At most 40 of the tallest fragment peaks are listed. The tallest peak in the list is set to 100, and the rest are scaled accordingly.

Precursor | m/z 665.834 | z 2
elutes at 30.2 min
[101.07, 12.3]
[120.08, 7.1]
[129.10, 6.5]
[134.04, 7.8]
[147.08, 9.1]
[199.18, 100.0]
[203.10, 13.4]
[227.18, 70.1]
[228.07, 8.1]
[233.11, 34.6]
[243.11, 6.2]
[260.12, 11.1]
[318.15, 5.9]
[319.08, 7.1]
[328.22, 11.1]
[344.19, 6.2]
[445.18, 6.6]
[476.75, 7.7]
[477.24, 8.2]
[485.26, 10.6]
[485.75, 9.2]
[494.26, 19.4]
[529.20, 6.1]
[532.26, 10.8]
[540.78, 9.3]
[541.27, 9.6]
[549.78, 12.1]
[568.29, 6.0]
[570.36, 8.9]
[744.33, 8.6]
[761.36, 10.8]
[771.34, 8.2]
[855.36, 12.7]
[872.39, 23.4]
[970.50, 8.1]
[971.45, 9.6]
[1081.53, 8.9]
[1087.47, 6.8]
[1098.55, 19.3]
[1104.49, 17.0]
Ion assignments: y1+ 134.04, y2+ 233.11, y9+ 1104.49, b2+ 227.18, b3+ 328.22, b4+ 570.36, b8+ 970.50, b8++ 485.75, b9+ 1098.55, b9++ 549.78, y9-NH3+ 1087.47, b8-H2O++ 476.75, b8-NH3++ 477.24, b9-NH3+ 1081.53, b9-H2O++ 540.78, b9-NH3++ 541.27, a2+ 199.18, int(NQ) 243.11, int(TK(+114.04)) 344.19, Imm-Q 101.07
Assignment: ILTK(+114.04)GDNNQVD, 99%
Modified residues: a diglycine remnant of ubiquitin on K4
Chemical formula: C54H91N17O22
Monoisotopic mass: 1329.6525 Da
Cleavages seen: 6 of 10
Protein match: Signal peptidase complex catalytic subunit SEC11 (sec-11, Q9N3D0)
Location: 114-124
Species: Caenorhabditis elegans
Measured neutral mass: 1329.653 Da
Peptide ends: one end was not made by the enzyme
Residues the ladder does not order: G5-N8

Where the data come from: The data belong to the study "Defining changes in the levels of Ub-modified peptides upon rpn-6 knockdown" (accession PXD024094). The sample was obtained from Caenorhabditis elegans. Conditions of this sample: material: whole worms; genotype: wild type; time: day 5 of adulthood; extract: diGly (K-ε-GG) peptide enrichment; treatment: rpn-6 RNAi. The protease used was trypsin. Spectra were recorded on Q Exactive HF using HCD fragmentation.